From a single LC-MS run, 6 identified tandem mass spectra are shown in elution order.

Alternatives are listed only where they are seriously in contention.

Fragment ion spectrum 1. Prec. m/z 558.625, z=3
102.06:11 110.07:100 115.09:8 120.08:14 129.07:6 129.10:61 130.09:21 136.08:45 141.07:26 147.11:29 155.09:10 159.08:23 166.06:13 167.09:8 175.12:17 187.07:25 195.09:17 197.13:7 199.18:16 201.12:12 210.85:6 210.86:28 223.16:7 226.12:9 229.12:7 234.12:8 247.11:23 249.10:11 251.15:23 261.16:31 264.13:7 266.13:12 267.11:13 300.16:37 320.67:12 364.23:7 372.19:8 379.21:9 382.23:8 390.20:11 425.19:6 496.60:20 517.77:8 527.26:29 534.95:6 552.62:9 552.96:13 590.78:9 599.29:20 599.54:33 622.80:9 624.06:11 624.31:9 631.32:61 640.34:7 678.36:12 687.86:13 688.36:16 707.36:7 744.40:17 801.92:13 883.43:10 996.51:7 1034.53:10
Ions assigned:
m/z 147.11: y1
m/z 261.16: y2
m/z 390.20: y3
m/z 527.26: y4
m/z 264.13: y4^2
m/z 640.34: y5
m/z 320.67: y5^2
m/z 883.43: y7
m/z 996.51: y8
m/z 631.32: y10^2
m/z 687.86: y11^2
m/z 744.40: y12^2
m/z 496.60: y12^3
m/z 801.92: y13^2
m/z 534.95: y13^3
m/z 187.07: b2
m/z 300.16: b3
m/z 678.36: b6
m/z 1034.53: b9
m/z 517.77: b9^2
m/z 707.36: b12^2
m/z 129.10: y1-H2O
m/z 130.09: y1-NH3
m/z 372.19: y3-H2O
m/z 622.80: y10-NH3^2
m/z 159.08: a2
m/z 552.62: p-H2O^3
m/z 201.12: internal DL-CO
m/z 223.16: internal IH-CO
m/z 229.12: internal DL
m/z 249.10: internal HE-H2O
m/z 251.15: internal IH
m/z 266.13: internal HQ
m/z 267.11: internal HE
m/z 364.23: internal LIH
m/z 379.21: internal IHQ
m/z 102.06: immonium E
m/z 110.07: immonium H
m/z 552.96: p-H2O^3+i
m/z 688.36: y11^2+i
Likeliest peptide: ADLIHQINELHENK, almost certain, 99%

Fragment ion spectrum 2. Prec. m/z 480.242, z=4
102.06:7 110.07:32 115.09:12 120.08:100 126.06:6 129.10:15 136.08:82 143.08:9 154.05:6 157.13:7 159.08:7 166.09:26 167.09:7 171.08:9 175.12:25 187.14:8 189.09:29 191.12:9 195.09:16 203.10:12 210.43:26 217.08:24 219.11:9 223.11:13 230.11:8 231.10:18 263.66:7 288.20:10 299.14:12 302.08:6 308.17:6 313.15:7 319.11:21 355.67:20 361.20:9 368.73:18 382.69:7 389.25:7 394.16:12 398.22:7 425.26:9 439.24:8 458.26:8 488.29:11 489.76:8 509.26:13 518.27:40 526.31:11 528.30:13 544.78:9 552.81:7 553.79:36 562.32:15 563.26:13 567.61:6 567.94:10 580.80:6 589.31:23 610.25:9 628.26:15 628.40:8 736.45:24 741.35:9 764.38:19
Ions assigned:
m/z 175.12: y1
m/z 288.20: y2
m/z 425.26: y3
m/z 562.32: y4
m/z 764.38: y6
m/z 382.69: y6^2
m/z 439.24: y7^2
m/z 489.76: y8^2
m/z 518.27: y9^2
m/z 553.79: y10^2
m/z 589.31: y11^2
m/z 231.10: b2
m/z 394.16: b3
m/z 628.26: b5
m/z 741.35: b6
m/z 509.26: y9-H2O^2
m/z 544.78: y10-H2O^2
m/z 610.25: b5-H2O
m/z 203.10: a2
m/z 115.09: internal AA-CO
m/z 143.08: internal AA
m/z 159.08: internal GT
m/z 230.11: internal AGT
m/z 102.06: immonium E
m/z 110.07: immonium H
m/z 136.08: immonium Y
Likeliest peptide: TEYYALAAGTISDHHIR, almost certain, 99%

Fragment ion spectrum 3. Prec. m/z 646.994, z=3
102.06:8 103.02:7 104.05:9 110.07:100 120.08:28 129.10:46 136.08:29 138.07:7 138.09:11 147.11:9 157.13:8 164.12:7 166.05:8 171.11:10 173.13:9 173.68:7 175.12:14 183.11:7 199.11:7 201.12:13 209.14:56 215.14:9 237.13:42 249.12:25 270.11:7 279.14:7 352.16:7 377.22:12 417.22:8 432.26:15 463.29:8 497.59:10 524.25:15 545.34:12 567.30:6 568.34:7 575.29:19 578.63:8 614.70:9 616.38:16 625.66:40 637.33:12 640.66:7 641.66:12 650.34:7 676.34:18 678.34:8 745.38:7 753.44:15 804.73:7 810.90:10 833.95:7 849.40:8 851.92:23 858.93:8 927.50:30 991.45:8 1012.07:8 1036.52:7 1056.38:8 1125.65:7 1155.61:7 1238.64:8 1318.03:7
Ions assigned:
m/z 175.12: y1
m/z 432.26: y4
m/z 545.34: y5
m/z 616.38: y6
m/z 753.44: y7
m/z 377.22: y7^2
m/z 927.50: y9
m/z 1155.61: y11
m/z 851.92: y16^2
m/z 237.13: b2
m/z 352.16: b3
m/z 524.25: b5
m/z 637.33: b6
m/z 1238.64: y12-CH4SO
m/z 209.14: a2
m/z 625.66: p-CH4SO^3
m/z 171.11: internal LG
m/z 173.13: internal LS-CO
m/z 183.11: internal LS-H2O
m/z 201.12: internal LS
m/z 102.06: immonium E
m/z 104.05: immonium M
m/z 110.07: immonium H
Likeliest peptide: HVDTAIM[Oxidation]EVSSHALSLGR, almost certain, 99%

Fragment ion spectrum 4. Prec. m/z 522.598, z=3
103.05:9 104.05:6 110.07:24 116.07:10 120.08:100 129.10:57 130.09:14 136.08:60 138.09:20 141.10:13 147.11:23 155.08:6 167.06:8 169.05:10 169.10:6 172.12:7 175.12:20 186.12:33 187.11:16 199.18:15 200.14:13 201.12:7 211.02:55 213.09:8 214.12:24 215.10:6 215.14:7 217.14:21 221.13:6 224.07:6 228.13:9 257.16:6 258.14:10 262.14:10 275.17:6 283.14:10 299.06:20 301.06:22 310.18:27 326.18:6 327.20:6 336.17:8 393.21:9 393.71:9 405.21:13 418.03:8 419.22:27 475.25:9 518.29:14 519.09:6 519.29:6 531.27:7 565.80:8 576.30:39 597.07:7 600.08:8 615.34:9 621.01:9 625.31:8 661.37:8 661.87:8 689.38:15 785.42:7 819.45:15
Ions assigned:
m/z 147.11: y1
m/z 275.17: y2
m/z 138.09: y2^2
m/z 475.25: y4
m/z 576.30: y5
m/z 689.38: y6
m/z 214.12: b2
m/z 327.20: b3
m/z 129.10: y1-H2O
m/z 130.09: y1-NH3
m/z 257.16: y2-H2O
m/z 258.14: y2-NH3
m/z 310.18: b3-NH3
m/z 186.12: a2
m/z 120.08: immonium F
Likeliest peptide: NVINSSDFLTAEQK, almost certain, 99%

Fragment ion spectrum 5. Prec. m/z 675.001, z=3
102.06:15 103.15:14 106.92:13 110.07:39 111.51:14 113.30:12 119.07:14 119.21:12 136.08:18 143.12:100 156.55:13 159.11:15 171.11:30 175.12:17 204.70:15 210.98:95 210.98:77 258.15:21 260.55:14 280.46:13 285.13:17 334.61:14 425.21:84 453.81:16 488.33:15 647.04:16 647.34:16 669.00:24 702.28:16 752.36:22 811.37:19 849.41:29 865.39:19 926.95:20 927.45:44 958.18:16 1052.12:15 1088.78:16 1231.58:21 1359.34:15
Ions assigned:
m/z 175.12: y1
m/z 752.36: y6
m/z 849.41: y7
m/z 425.21: y7^2
m/z 926.95: y16^2
m/z 171.11: b2
m/z 258.15: b3
m/z 143.12: a2
m/z 669.00: p-H2O^3
m/z 102.06: immonium E
m/z 110.07: immonium H
m/z 136.08: immonium Y
m/z 927.45: y16^2+i
Likeliest peptide: GLSVEAVHFFSPPYTSER, highly likely, 90%

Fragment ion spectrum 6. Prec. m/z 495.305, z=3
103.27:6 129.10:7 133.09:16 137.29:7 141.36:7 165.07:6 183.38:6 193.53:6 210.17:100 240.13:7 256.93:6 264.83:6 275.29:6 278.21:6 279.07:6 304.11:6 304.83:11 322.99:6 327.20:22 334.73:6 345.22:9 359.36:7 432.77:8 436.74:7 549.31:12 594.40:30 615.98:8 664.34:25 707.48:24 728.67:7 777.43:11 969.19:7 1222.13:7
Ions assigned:
m/z 345.22: y3
m/z 549.31: y5
m/z 664.34: y6
m/z 777.43: y7
m/z 594.40: b6
m/z 707.48: b7
m/z 240.13: internal PAA
Likeliest peptide: KPAALIILDGFGLR, highly likely, 90%

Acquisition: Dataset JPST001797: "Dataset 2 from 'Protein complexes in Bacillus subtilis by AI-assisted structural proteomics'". This one is from Bacillus subtilis subsp. subtilis str. 168. Whole-cell crosslinking mass spectrometry maps protein-protein interactions in Bacillus subtilis. Cells were crosslinked in suspension with the cleavable crosslinker DSSO, lysed, and this dataset covers the cell debris (insoluble) proteome, digested, enriched and fractionated by strong cation exchange and peptide size exclusion chromatography. Interactions were used to validate AlphaFold-Multimer structural models. The sample: strain: 168; material: cell debris (insoluble fraction); treatment: in-cell crosslinking with DSSO; fraction: SCX 14. The protease here was trypsin. Spectra from Q Exactive HF.